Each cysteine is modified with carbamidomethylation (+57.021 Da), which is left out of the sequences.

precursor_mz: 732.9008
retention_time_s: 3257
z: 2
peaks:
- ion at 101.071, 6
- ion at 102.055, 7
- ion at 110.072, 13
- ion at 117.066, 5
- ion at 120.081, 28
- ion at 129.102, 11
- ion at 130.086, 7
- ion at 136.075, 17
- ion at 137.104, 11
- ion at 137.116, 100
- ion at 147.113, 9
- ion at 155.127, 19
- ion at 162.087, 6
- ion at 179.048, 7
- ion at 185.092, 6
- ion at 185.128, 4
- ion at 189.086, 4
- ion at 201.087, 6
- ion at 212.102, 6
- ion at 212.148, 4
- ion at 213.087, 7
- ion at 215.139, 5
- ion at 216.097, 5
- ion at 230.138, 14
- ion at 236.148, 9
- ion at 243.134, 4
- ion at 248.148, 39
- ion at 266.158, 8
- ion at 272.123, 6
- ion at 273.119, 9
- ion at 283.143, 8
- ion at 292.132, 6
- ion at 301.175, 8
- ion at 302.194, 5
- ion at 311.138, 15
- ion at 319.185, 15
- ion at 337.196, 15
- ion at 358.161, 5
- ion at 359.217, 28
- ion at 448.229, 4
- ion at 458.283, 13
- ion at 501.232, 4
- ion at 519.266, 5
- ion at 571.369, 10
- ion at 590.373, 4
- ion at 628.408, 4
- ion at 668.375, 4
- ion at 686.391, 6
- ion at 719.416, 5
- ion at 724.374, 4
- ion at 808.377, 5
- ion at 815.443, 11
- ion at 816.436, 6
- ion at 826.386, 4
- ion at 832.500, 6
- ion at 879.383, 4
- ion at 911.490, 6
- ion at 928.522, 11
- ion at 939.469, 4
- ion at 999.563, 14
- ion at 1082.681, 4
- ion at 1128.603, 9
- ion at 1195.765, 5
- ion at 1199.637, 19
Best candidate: EK(+8.01)AEALEDLVGFK(+8.01) (prob. 99%)
Modified residues: a heavy SILAC label on K2 and a heavy SILAC label on K13 | Chemical formula: C53[13C]12H105N11[15N]4O22 | Calculated mass: 1463.7843 Da | Precursor error: +1.9 ppm | Cleavages seen: 12 of 12 | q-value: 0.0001 | Neutral mass: 1463.787 Da | Residues the ladder does not order: none
Annotation: 137.12 [y1-18] | 248.15 [b2-18] | 120.08 [immonium F] | 359.22 [y3] | 155.13 [y1] | 1199.64 [y11] | 319.19 [b3-18] | 337.20 [b3] | 999.56 [y9] | 458.28 [y4] | 928.52 [y8] | 815.44 [y7] | 571.37 [y5] | 1128.60 [y10] | 266.16 [b2] | 102.06 [a1] | 272.12 [internal AEA] | 686.39 [y6] | 911.49 [y8-17] | 201.09 [internal AE] | 358.16 [internal LED] | 215.14 [internal LE-28] | 302.19 [y2] | 519.27 [b5-18] | 668.38 [y12^2] | 448.23 [b4-18] | 185.13 [internal AL] | 243.13 [internal LE]

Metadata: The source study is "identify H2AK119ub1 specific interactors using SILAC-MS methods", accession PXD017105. Organism(s): Homo sapiens. Sample conditions: strain: HEK293T; material: nuclear extract pull-down; extract: mononucleosome pull-down, in-gel digest; bait: H2AK119ub1 mononucleosome and unmodified H2A mononucleosome mixed. The protease used was trypsin. Measured on Q Exactive (HCD).